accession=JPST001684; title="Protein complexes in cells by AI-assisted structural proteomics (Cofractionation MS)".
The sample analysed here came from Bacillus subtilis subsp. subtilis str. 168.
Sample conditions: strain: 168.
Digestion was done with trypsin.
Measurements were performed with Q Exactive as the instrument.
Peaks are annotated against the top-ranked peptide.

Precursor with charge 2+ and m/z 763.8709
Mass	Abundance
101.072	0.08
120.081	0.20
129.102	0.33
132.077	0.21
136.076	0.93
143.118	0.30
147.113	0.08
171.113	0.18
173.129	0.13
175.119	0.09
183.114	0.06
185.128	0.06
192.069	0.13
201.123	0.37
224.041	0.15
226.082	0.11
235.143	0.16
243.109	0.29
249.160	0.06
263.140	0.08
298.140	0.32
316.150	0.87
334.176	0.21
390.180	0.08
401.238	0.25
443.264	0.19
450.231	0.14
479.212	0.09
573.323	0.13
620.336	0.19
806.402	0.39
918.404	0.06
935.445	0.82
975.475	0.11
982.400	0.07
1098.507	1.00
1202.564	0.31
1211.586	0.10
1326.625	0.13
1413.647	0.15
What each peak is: none made
Sequences that fit: not identified
Neutral mass: 1525.727 Da